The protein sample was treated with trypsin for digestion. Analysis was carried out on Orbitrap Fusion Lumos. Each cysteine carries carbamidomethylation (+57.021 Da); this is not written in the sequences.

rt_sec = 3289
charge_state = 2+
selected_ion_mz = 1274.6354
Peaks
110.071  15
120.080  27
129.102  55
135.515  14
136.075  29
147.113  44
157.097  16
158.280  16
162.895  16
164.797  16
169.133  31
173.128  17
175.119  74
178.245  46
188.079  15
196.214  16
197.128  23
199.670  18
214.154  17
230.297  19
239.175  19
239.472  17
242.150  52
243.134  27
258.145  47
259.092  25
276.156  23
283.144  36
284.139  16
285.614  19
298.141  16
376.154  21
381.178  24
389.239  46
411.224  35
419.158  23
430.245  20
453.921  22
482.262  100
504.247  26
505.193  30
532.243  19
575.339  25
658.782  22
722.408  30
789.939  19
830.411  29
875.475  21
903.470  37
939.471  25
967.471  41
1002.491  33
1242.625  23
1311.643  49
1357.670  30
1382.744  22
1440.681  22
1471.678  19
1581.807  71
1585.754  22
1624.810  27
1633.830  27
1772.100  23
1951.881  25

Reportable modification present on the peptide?
Yes. Modification list: oxidation on M3.

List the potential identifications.
1. GVM[+15.9949]DLLNAHPEYDILEFSVIEK 0.99

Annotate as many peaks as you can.
y1 = 147.113, y2 = 276.156, y3 = 389.239, y5 = 575.339, y6 = 722.408, y13 = 1581.807, b2 = 157.097, b4 = 419.158, b5 = 532.243, b8 = 830.411, b9 = 967.471, y2-18 = 258.145, b9-64 = 903.470, b15-64 = 1633.830, a2 = 129.102, a5 = 504.247, a9 = 939.471, internal M[+15.9949]DL = 376.154, internal PEYD = 505.193, H immonium = 110.071, F immonium = 120.080, Y immonium = 136.075